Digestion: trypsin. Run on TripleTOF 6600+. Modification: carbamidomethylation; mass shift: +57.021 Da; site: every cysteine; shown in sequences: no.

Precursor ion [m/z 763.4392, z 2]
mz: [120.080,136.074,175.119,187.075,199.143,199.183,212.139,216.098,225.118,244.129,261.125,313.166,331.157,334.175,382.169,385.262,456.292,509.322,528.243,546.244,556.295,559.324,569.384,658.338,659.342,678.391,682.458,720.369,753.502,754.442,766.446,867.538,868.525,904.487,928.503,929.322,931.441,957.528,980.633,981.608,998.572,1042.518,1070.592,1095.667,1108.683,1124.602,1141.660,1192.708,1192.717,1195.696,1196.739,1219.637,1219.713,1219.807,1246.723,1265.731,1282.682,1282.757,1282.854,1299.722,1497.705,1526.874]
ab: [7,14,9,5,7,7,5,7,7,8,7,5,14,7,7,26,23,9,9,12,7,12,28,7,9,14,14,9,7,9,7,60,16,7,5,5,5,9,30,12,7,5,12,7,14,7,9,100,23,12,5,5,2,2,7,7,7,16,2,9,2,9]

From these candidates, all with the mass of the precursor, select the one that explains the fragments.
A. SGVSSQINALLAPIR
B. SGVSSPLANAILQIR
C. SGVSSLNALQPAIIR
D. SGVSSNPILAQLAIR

A, which is SGVSSQINALLAPIR. Count the b and y ions that match: 16 for A, 6 for B, 7 for C and 6 for D.

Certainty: high, 99%
Fragment annotation:
175.12,y(1)+
385.26,y(3)+
456.29,y(4)+
569.38,y(5)+
682.46,y(6)+
753.50,y(7)+
867.54,y(8)+
980.63,y(9)+
1108.68,y(10)+
1195.70,y(11)+
1282.76,y(12)+
244.13,b(3)+
331.16,b(4)+
546.24,b(6)+
659.34,b(7)+
1070.59,b(11)+
1265.73,y(12)-NH3+
528.24,b(6)-H2O+
1124.60,b(12)-NH3+
754.44,prec-H2O++
216.10,int SQ